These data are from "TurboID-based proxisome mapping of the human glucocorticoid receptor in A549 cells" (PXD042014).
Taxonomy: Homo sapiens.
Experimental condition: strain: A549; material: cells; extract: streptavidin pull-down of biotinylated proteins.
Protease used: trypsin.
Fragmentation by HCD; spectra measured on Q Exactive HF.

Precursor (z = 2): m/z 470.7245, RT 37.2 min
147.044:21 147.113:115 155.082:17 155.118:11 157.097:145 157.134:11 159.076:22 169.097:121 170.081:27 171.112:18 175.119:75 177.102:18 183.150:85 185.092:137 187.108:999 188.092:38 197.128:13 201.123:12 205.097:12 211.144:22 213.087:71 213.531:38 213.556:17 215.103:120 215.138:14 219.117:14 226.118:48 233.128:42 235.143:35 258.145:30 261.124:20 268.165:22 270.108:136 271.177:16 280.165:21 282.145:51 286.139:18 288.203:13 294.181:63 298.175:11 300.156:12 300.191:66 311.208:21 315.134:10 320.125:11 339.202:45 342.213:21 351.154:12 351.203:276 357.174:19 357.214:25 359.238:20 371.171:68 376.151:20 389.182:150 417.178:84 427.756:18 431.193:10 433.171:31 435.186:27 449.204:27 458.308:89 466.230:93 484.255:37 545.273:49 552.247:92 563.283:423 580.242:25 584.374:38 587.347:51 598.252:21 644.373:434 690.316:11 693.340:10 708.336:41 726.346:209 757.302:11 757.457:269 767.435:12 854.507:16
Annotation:
147.113 y1 +K
294.181 y2 +F
351.203 y3 +G
466.230 y4 +D
563.283 y5 +P
282.145 y5^2+
726.346 y6 +Y
215.103 b2 +DV
449.204 y4-NH3
545.273 y5-H2O
708.336 y6-H2O
187.108 a2
177.102 int. GF-CO
185.092 int. PD-CO
205.097 int. GF
213.087 int. PD
233.128 int. YP-CO
261.124 int. YP
270.108 int. PDG
320.125 int. DGF
376.151 int. YPD
417.178 int. PDGF
433.171 int. YPDG
Top hit: DVYPDGFK, confident
Calculated monoisotopic mass: 939.4338 Da; Explained intensity: 54%; Bond coverage: 6 of 7; Species: Homo sapiens; Observed mass: 939.434 Da; Order not shown by the fragments: D1-V2